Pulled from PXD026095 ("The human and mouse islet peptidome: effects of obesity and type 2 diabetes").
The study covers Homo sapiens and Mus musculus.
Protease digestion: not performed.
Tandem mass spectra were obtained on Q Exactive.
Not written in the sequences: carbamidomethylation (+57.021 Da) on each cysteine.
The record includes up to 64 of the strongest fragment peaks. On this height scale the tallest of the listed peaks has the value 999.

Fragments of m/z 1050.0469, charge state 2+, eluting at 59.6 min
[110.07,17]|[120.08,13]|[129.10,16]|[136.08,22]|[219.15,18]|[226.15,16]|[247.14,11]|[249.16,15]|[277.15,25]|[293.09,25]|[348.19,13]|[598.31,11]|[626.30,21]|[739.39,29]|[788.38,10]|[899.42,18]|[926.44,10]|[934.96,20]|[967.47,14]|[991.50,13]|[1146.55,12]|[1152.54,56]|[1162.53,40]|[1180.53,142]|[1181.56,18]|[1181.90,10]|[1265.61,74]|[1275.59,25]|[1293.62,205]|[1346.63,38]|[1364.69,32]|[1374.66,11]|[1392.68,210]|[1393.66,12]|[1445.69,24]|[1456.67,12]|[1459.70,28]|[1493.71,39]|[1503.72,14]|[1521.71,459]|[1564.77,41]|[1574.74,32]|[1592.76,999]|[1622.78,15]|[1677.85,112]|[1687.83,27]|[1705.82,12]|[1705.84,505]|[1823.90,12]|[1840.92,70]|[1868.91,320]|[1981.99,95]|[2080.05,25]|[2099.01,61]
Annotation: 247.14 b2 | 626.30 b5 | 739.39 b6 | 899.42 b7 | 1180.53 b10 | 1293.62 b11 | 1392.68 b12 | 1521.71 b13 | 1592.76 b14 | 1705.84 b15 | 1868.91 b16 | 934.96 b16(2+) | 1981.99 b17 | 991.50 b17(2+) | 1162.53 b10-H2O | 1503.72 b13-H2O | 1574.74 b14-H2O | 788.38 b14-NH3(2+) | 1687.83 b15-H2O | 926.44 b16-NH3(2+) | 219.15 a2 | 598.31 a5 | 1152.54 a10 | 1364.69 a12 | 1564.77 a14 | 1677.85 a15 | 1840.92 a16 | 249.16 int LY-CO | 277.15 int LY | 348.19 int ALY | 110.07 imm. H | 120.08 imm. F | 136.08 imm. Y
Best match: FVNQHLCGSHLVEALYLV (90%)
Molecular formula: C96H147N25O26S
Monoisotopic mass: 2098.0670 Da
Precursor mass error: +5.8 ppm
Bonds covered: 12 of 17
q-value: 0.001
Observed mass: 2098.079 Da